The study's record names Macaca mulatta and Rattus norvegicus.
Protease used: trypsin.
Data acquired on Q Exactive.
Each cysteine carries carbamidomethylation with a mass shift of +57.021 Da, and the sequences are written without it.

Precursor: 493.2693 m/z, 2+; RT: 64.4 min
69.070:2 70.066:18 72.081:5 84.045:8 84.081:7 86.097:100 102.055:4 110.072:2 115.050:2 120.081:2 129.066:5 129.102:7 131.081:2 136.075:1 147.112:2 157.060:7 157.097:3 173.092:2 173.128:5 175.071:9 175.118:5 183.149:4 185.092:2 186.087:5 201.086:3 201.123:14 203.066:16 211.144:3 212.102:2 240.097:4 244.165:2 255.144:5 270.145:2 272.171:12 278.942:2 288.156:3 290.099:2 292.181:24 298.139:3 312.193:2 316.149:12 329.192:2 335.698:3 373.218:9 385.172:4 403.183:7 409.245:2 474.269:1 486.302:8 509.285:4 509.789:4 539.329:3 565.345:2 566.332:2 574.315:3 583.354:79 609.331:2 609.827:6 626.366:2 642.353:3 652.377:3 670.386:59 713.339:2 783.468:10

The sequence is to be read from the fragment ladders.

Neutral precursor mass: 984.524 Da, from m/z 493.2693 at charge 2+.

y series from the C-terminal end, starting value H2O + H+ (19.018):
y1 175.118: +156.100 = R
y2 272.171: +97.053 = P
y3 373.218: +101.047 = T
y4 486.302: +113.084 = L/I
y5 583.354: +97.052 = P
y6 670.386: +87.032 = S
y7 783.468: +113.082 = L/I
Difference between MH+ and the last y ion: 202.06 = tentatively A + M, or D + S, order unknown

Stepping through the b ions from the N-terminus, beginning from a proton (1.007):
b2 203.066: +202.059 = tentatively A + M, or D + S, order unknown
b3 316.149: +113.083 = L/I
b4 403.183: +87.034 = S

Together the steps give <gap 202.059>LSPLTPR, with each open stretch written as its mass. Leu and Ile weigh the same, so both are written L.

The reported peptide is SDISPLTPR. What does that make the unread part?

202.059 Da is SD, whose residues add up to 202.059.
Whole peptide: calculated 984.524 Da, measured 984.524.

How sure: near certain
Assignments:
immonium P 70.066
immonium L/I 86.097
int. SP-CO 157.097
int. IS-CO 173.128
a2 175.071
y1 175.118
int. PL-CO 183.149
int. SP 185.092
int. IS 201.123
b2 203.066
int. PL 211.144
y2-NH3 255.144
y2 272.171
a3 288.156
y5^2 292.181
b3-H2O 298.139
int. PLT 312.193
b3 316.149
y6^2 335.698
y3 373.218
b4-H2O 385.172
b4 403.183
int. PLTP 409.245
y4 486.302
y5-H2O 565.345
y5-NH3 566.332
y5 583.354
y6-H2O 652.377
y6 670.386
y7 783.468